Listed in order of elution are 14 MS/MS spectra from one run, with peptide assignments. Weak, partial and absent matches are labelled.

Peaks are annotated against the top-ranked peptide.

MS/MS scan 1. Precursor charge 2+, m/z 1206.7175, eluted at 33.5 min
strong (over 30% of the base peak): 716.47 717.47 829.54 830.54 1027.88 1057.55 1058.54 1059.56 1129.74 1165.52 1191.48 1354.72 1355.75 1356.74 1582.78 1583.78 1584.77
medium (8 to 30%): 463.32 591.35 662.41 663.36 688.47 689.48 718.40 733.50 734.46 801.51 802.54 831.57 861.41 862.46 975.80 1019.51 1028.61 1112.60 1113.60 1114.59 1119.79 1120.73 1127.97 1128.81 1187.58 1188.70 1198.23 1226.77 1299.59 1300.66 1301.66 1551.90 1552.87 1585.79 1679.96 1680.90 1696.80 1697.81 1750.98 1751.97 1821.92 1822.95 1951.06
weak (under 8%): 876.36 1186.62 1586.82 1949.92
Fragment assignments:
463.32  y2 +SK(+229.16)
591.35  y3 +Q
662.41  y4 +A
733.50  y5 +A
862.46  y6 +Q(+0.98)
1058.54  y8 +PV
1187.58  y9 +E
1300.66  y10 +L
1583.78  y13 +PGE
1696.80  y14 +L
1027.88  y15++ +K(+229.16)
716.47  b2 +(+229.16)-EK(+229.16)
829.54  b3 +L
1112.60  b6 +PGE
1354.72  b8 +LE
1679.96  b11 +PVQ(+0.98)
1750.98  b12 +A
876.36  b12++
1821.92  b13 +A
1949.92  b14 +Q
688.47  a2
801.51  a3
1059.56  y8 13C
1301.66  y10 13C
1584.77  y13 13C
1680.90  b11 13C
1697.81  y14 13C
1751.97  b12 13C
1822.95  b13 13C
Possible peptides:
#1 (+229.16)-EK(+229.16)LPGELEPVQ(+0.98)AAQSK(+229.16) (about even)
#2 (+229.16)-EK(+229.16)LPGELEPVQAAQSK(+229.16) selected as M+1 (about even)
Either deamidation, or the instrument picked a heavier isotope.

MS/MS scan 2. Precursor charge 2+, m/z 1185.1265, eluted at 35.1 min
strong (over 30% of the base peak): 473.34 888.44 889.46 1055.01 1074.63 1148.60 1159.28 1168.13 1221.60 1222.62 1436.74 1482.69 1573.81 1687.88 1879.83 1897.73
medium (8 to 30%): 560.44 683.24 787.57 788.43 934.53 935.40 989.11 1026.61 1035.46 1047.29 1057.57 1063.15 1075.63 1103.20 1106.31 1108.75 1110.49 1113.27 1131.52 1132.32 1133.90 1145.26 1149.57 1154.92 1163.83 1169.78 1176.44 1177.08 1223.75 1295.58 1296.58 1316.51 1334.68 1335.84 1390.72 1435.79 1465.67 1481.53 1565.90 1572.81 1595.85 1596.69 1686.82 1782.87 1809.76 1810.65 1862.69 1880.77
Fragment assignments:
473.34  y2 +PK(+229.16)
560.44  y3 +S
787.57  y5 +NL
888.44  y6 +T
1074.63  y7 +W
1221.60  y8 +F
1334.68  y9 +I
1435.79  y10 +T
1572.81  y11 +H
1686.82  y12 +N
1055.01  y17++
683.24  b7
934.53  b9 +NH
1035.46  b10 +T
1148.60  b11 +I
1295.58  b12 +F
1809.76  b16
1057.57  y7-NH3
1131.52  b11-NH3
1879.83  b17-NH3
935.40  b9 13C
1075.63  y7 13C
1149.57  b11 13C
1296.58  b12 13C
1880.77  b17-NH3 13C
Possible peptides:
#1 FNGGGHINHTIFWTNLSPK(+229.16) (almost certain)

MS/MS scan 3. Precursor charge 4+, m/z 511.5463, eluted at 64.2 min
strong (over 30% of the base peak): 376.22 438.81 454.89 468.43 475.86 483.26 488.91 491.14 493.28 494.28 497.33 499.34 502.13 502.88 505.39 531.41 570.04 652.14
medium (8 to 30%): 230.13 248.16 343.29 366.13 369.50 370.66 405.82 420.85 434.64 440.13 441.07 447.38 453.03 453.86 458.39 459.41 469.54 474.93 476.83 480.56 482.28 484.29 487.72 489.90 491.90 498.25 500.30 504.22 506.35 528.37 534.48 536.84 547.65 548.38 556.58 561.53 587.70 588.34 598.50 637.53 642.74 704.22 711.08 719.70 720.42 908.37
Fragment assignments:
376.22  y1 +K(+229.16)
505.39  y2 +E
474.93  y6++
531.41  y7++ +L
652.14  y9++ +QL
343.29  b1 +(+229.16)-I
528.37  b3 +AN
491.14  b7++
598.50  b9++ +LT
506.35  y2 13C
Possible peptides:
#1 (+229.16)-IANPDQLLTQDVEK(+229.16) selected as M+1 (almost certain)

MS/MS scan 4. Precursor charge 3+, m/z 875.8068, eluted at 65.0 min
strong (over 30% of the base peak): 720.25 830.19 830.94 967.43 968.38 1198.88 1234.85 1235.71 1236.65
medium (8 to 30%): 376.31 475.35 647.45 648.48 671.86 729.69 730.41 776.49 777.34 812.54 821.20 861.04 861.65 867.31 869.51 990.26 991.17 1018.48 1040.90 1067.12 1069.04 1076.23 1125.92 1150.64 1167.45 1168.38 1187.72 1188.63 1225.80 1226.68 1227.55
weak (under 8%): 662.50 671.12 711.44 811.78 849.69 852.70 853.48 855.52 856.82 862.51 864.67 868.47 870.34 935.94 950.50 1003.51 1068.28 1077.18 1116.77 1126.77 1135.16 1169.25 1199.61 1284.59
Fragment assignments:
376.31  y1 +K(+229.16)
475.35  y2 +V
647.45  y4 +TA
776.49  y5 +E
1003.51  y7 +NI
1116.77  y8 +L
1187.72  y9 +A
730.41  y11++ +RD
830.19  y13++ +AE
1018.48  y16++ +NFD
1069.04  y17++ +T
967.43  b6
1167.45  b8 +AE
662.50  b9++ +R
720.25  b10++ +D
990.26  b15++
1040.90  b16++ +T
1076.23  b17++ +A
1125.92  b18++ +V
821.20  y13-H2O++
950.50  b6-NH3
1067.12  b17-H2O++
648.48  y4 13C
968.38  b6 13C
1188.63  y9 13C
Possible peptides:
#1 (+229.16)-PYTNFDAERDALNIETAVK(+229.16) (almost certain)

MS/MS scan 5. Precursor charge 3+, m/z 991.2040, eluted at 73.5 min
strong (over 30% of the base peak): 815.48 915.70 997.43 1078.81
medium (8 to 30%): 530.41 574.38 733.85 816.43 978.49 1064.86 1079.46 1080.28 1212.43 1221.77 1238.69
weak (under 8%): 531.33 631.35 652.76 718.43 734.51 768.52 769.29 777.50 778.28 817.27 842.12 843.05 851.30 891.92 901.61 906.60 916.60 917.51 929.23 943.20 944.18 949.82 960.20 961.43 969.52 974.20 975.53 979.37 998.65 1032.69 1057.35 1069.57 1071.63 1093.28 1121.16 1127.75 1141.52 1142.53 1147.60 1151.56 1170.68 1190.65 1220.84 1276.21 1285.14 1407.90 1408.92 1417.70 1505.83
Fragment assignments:
530.41  y3 +PGK(+229.16)
631.35  y4 +T
718.43  y5 +S
815.48  y6 +P
978.49  y7 +Y
1141.52  y8 +Y
1417.70  y10 +FE
1032.69  b5
1147.60  b6 +D
574.38  b6++
733.85  b9++ +GVY
777.50  b10++ +S
915.70  b12++ +FE
997.43  b13++ +Y
1078.81  b14++ +Y
1170.68  b16++ +PS
901.61  b4-H2O
1212.43  b17-H2O++ or b17-NH3++
531.33  y3 13C
816.43  y6 13C
979.37  y7 13C
1142.53  y8 13C
Possible peptides:
#1 (+229.16)-QK(+229.16)GFLDGVYSFEYYPSTPGK(+229.16) selected as M+1 (almost certain)

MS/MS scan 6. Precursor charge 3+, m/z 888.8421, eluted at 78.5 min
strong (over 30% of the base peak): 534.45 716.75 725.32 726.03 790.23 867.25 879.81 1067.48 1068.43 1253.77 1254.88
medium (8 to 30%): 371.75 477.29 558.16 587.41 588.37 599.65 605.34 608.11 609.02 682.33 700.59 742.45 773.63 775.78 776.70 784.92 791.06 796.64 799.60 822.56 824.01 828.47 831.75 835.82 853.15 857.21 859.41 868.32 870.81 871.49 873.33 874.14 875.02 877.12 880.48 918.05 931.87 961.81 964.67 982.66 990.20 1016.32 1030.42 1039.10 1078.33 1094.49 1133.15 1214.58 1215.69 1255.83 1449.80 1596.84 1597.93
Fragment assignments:
477.29  y2 +TK(+229.16)
605.34  y3 +Q
742.45  y4 +H
371.75  y4++
1067.48  y6 +PC(+125.05)
534.45  y6++
1214.58  y7 +F
775.78  y10++ +TFS
982.66  y14++
1039.10  y15++ +L
587.41  b1 +(+229.16)-K(+229.16)
700.59  b2 +L
558.16  b6++
1215.69  b7 +T
1449.80  b9 +FS
1596.84  b10 +F
961.81  b12++ +PC(+125.05)
1094.49  b14++ +HQ
682.33  b8++ or b2-H2O
725.32  b9++ or y9++
1068.43  y6 13C
1597.93  b10 13C
Possible peptides:
#1 (+229.16)-K(+229.16)LPLGFTFSFPC(+125.05)HQTK(+229.16) selected as M+1 (almost certain)

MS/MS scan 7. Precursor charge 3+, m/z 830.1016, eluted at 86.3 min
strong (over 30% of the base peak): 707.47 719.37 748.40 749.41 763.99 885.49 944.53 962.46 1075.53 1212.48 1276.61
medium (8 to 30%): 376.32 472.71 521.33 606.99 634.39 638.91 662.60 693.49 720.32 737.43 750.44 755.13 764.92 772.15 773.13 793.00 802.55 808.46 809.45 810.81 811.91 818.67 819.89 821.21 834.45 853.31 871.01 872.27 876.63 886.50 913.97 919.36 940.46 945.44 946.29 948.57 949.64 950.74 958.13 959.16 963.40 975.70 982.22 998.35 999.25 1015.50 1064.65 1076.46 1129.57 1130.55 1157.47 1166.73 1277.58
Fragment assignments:
719.37  y6
834.45  y7 +N(+0.98)
962.46  y8 +Q
1075.53  y9 +L
1212.48  y10 +H
606.99  y10++
737.43  y12++ +NF
773.13  y13++ +A
871.01  y15++ +PV
521.33  b3 +(+229.16)-GYA
634.39  b4 +L
748.40  b5 +N
944.53  b7 +PV
1015.50  b8 +A
1129.57  b9 +N
1276.61  b10 +F
638.91  b10++
707.47  b11++ +H
763.99  b12++ +L
885.49  b14++ +QN(+0.98)
913.97  b15++ +G
999.25  b17++ +AV
1064.65  b18++ +M
876.63  b14-H2O++
940.46  b16-H2O++
720.32  y6 13C
749.41  b5 13C
963.40  y8 13C
1076.46  y9 13C
1130.55  b9 13C
1277.58  b10 13C
Possible peptides:
#1 (+229.16)-GYALNPVANFHLQN(+0.98)GAVMWR (almost certain)

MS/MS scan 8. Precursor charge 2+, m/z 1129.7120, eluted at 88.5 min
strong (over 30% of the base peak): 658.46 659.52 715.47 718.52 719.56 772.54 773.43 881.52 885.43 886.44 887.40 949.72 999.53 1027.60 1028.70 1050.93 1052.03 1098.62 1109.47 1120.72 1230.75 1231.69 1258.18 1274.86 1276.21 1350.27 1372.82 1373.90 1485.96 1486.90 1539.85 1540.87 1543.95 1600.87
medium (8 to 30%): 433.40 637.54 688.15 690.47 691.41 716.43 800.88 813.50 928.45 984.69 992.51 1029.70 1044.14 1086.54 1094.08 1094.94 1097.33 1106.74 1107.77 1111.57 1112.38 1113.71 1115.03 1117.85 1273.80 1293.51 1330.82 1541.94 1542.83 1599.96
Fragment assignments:
433.40  y2 +GK(+229.16)
658.46  y5 +PGA
715.47  y6 +G
772.54  y7 +G
885.43  y8 +L
984.69  y9 +V
1230.75  y11 +VF
1539.85  y14 +PLV
718.52  b2 +(+229.16)-MK(+229.16)
928.45  b4 +PL
1027.60  b5 +V
1273.80  b7 +VF
1372.82  b8 +V
1485.96  b9 +L
1542.83  b10 +G
1599.96  b11 +G
1113.71  y10-H2O
690.47  a2
716.43  y6 13C
719.56  b2 13C
773.43  y7 13C
886.44  y8 13C
1028.70  b5 13C
1231.69  y11 13C
Possible peptides:
#1 (+229.16)-MK(+229.16)PLVVFVLGGPGAGK(+229.16) selected as M+1 (almost certain)

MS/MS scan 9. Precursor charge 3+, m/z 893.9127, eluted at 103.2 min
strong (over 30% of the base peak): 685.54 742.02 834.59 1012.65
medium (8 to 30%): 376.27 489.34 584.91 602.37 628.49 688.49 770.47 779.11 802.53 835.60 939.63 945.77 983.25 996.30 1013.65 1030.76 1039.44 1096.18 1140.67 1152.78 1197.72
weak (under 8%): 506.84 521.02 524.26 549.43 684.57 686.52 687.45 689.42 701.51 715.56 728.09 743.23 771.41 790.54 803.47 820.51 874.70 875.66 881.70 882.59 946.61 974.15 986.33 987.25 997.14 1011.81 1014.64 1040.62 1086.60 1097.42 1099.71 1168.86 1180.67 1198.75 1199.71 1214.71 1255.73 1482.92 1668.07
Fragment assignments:
376.27  y1 +K(+229.16)
489.34  y2 +L
602.37  y3 +L
715.56  y4 +L
802.53  y5 +S
1012.65  y7 +PL
506.84  y7++
1140.67  y8 +Q
1197.72  y9 +G
684.57  y11++ +GI
820.51  y15++
1011.81  y19++
521.02  b6++
549.43  b7++ +G
1168.86  b8 +A
584.91  b8++
1255.73  b9 +S
628.49  b9++
685.54  b11++ +GG
1482.92  b12 +I
742.02  b12++
770.47  b13++ +G
1668.07  b14 +Q
834.59  b14++
939.63  b16++ +PL
983.25  b17++ +S
1039.44  b18++ +L
1096.18  b19++ +L
1152.78  b20++ +L
1180.67  y9-NH3
974.15  b17-H2O++
1030.76  b18-H2O++
803.47  y5 13C
1013.65  y7 13C
1198.75  y9 13C
Possible peptides:
#1 (+229.16)-AK(+229.16)VAVLGASGGIGQPLSLLLK(+229.16) (almost certain)

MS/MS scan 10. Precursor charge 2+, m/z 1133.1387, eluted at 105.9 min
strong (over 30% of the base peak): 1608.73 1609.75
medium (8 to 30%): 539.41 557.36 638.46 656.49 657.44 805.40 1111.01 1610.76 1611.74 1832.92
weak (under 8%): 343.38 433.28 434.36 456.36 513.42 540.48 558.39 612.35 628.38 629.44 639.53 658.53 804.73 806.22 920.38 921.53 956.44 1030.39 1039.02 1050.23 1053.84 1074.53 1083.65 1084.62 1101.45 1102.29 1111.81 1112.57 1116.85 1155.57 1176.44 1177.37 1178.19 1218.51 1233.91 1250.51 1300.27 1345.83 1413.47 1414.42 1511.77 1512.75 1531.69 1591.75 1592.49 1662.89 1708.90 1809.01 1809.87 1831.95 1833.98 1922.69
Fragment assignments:
433.28  y2 +GK(+229.16)
920.38  y7
1083.65  y8 +Y
1511.77  y12
1608.73  y13 +P
805.40  y13++
1809.01  y15 +TV
343.38  b1 +(+229.16)-I
456.36  b2 +I
557.36  b3 +T
656.49  b4 +V
1111.01  b8
1831.95  b15
1250.51  y10-NH3
1591.75  y13-NH3
539.41  b3-H2O
638.46  b4-H2O
628.38  a4
434.36  y2 13C
540.48  b3-H2O 13C
558.39  b3 13C
639.53  b4-H2O 13C
657.44  b4 13C
Possible peptides:
#1 (+229.16)-IITVPPFLAYGEEGDGK(+229.16) selected as M+1 (almost certain)

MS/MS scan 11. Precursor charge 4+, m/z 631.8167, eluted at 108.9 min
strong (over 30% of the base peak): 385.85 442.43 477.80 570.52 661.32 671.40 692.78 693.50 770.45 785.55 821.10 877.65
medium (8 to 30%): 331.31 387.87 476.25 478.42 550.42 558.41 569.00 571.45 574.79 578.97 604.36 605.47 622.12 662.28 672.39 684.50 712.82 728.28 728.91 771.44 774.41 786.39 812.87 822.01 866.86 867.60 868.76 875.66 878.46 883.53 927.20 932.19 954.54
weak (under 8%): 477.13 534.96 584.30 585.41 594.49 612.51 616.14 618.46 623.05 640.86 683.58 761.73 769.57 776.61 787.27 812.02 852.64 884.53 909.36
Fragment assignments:
476.25  y3 +WDR
604.36  y4 +Q
661.32  y5 +G
331.31  y5++
774.41  y6 +I
387.87  y6++
550.42  y8++ +PC(+125.05)
578.97  y9++ +G
692.78  y10++ +C(+125.05)
728.28  y11++ +A
785.55  y12++ +N
821.10  y13++ +A
877.65  y14++ +L
927.20  y15++ +V
558.41  b4
671.40  b5 +I
770.45  b6 +V
883.53  b7 +L
442.43  b7++
954.54  b8 +A
570.52  b10++ +NA
684.50  b11++ +C(+125.05)
712.82  b12++ +G
875.66  b14++ +PC(+125.05)
932.19  b15++ +I
812.02  y13-H2O++
477.13  y3 13C
605.47  y4 13C
662.28  y5 13C
672.39  b5 13C
771.44  b6 13C
884.53  b7 13C
Possible peptides:
#1 (+229.16)-DVGGIVLANAC(+125.05)GPC(+125.05)IGQWDR selected as M+1 (almost certain)

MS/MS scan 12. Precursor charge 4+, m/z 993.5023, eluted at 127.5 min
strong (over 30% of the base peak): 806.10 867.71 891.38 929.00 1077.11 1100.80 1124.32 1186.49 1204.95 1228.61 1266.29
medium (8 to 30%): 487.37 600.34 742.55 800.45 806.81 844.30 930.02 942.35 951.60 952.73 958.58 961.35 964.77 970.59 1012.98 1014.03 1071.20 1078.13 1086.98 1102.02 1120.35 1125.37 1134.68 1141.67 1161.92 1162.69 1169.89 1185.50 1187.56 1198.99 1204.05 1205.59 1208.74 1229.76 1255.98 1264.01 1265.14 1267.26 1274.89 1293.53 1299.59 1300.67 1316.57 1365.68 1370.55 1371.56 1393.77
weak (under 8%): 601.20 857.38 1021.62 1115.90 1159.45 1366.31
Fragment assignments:
487.37  y4
600.34  y5 +L
742.55  y7 +AA
958.58  y9 +SE
1186.49  y10 +C(+125.05)
1299.59  y11 +L
1370.55  y12 +A
1228.61  b9
1086.98  b18++
1115.90  b19++ +G
1208.74  b21++ +AD
806.10  b21+++
1265.14  b22++ +L
867.71  b23+++ +A
891.38  b24+++ +A
929.00  b25+++ +L
1077.11  b28+++ +C(+125.05)SE
1124.32  b30+++ +AA
1204.95  b32+++ +LQ
1266.29  b34+++ +AI
1100.80  b29+++ or b8
1187.56  y10 13C
1371.56  y12 13C
Possible peptides:
#1 (+229.16)-LADDVDLEQVANETHGHVGADLAALC(+125.05)SEAALQAIR selected as M+1 (more likely than not)
#2 (+229.16)-LADDVDLEQVAN(+0.98)ETHGHVGADLAALC(+125.05)SEAALQAIR (less likely)
Either deamidation, or the instrument picked a heavier isotope.

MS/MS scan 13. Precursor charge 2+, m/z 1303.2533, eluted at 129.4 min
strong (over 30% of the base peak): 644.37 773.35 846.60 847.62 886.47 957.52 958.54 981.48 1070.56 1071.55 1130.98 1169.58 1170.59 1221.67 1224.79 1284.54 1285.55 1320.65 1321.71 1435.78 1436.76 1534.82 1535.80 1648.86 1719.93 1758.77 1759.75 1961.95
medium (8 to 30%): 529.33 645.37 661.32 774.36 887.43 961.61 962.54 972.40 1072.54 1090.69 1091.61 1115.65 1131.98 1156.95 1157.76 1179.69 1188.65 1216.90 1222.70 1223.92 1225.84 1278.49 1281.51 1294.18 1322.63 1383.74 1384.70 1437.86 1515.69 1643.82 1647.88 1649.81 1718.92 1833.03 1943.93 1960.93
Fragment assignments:
846.60  y3 +K(+229.16)LK(+229.16)
961.61  y4 +D
1090.69  y5 +E
1221.67  y6 +M
1320.65  y7 +V
1435.78  y8 +D
1534.82  y9 +V
1647.88  y10 +L
1718.92  y11 +A
981.48  y13++ +EL
1130.98  y16++ +LAD
529.33  b3 +(+229.16)-DLA
644.37  b4 +D
773.35  b5 +E
886.47  b6 +L
957.52  b7 +A
1070.56  b8 +L
1169.58  b9 +V
1284.54  b10 +D
1383.74  b11 +V
1643.82  b13 +ME
1758.77  b14 +D
645.37  b4 13C
774.36  b5 13C
847.62  y3 13C
887.43  b6 13C
958.54  b7 13C
962.54  y4 13C
1071.55  b8 13C
1091.61  y5 13C
1170.59  b9 13C
1222.70  y6 13C
Possible peptides:
#1 (+229.16)-DLADELALVDVMEDK(+229.16)LK(+229.16) selected as M+1 (almost certain)

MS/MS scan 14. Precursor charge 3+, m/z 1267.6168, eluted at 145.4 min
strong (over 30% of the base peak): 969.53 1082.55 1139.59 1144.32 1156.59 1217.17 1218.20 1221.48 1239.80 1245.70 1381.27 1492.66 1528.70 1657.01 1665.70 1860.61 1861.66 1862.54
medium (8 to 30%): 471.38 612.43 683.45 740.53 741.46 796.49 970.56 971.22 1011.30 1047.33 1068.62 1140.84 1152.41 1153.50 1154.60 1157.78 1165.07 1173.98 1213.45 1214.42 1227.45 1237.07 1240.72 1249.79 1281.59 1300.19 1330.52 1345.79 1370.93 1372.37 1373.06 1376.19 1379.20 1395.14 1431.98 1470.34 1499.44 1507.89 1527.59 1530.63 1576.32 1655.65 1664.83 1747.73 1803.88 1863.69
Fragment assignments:
1144.32  y8
1492.66  y12
1860.61  y16
1381.27  y23++
1665.70  y27++
1152.41  b8
1281.59  b9 +E
1527.59  b11 +FV
1655.65  b12 +Q
1300.19  b21++
1499.44  b24++ +GC(+125.05)L
1011.30  a7
1861.66  y16 13C
Possible peptides:
#1 (+229.16)-AGLPC(+125.05)QDLEFVQFHPTGIYGAGC(+125.05)LITEGC(+125.05)R selected as M+1 (highly likely)

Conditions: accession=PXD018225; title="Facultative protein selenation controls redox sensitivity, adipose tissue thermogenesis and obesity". The sample material stems from Mus musculus. The proteins underwent trypsin digestion. Instrument: LTQ Orbitrap Velos (fragmentation by CID). The fragment scans are low resolution (about ±0.5 m/z).